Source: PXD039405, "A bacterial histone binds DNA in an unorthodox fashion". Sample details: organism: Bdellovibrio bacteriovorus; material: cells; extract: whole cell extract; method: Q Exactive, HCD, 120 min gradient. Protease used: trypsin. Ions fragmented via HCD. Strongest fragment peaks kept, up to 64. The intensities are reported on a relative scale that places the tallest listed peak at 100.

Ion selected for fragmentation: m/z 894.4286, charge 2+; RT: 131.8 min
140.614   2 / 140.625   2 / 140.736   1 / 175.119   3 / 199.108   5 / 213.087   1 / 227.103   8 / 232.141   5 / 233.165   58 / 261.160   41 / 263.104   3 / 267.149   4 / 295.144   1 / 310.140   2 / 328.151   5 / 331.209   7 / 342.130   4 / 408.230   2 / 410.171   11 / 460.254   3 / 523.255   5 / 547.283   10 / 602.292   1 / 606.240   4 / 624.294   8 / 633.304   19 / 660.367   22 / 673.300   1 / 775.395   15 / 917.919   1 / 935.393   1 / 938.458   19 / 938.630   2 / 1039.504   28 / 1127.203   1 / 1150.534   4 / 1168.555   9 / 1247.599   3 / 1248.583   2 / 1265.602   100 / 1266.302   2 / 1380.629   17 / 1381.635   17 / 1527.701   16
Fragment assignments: y_1 +R at 175.119, y_2 +G at 232.141, y_3 +V at 331.209, y_4 +E at 460.254, y_5 +S at 547.283, y_6 +L at 660.367, y_7 +D at 775.395, y_8 +Y at 938.458, y_9 +T at 1039.504, y_10 +E at 1168.555, y_11 +P at 1265.602, y_11²⁺ at 633.304, y_12 +D at 1380.629, y_13 +F at 1527.701, b_2 +LF at 261.160, b_3 +F at 408.230, b_4 +D at 523.255, y_10-H2O at 1150.534, y_11-H2O at 1247.599, y_11-NH3 at 1248.583, y_11-H2O²⁺ at 624.294, b_5-H2O at 602.292, a_2 at 233.165, int. PE-CO at 199.108, int. DP at 213.087, int. PE at 227.103, int. FD at 263.104, int. FF-CO at 267.149, int. FF at 295.144, int. PET-H2O at 310.140, int. PET at 328.151, int. DPE at 342.130, int. FFD at 410.171, int. PETYD at 606.240, y_12 13C at 1381.635
Rank 1: LFFDPETYDLSEVGR (confidence 99%)
Chemical formula: C82H118N18O27 | Theoretical neutral mass: 1786.8414 Da | Bonds covered: 13 of 14 | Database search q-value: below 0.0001 | From protein: DNA-directed RNA polymerase subunit beta (rpoB, Q6MJ09) | Precursor neutral mass: 1786.843 Da | Order not shown by the fragments: L1-F2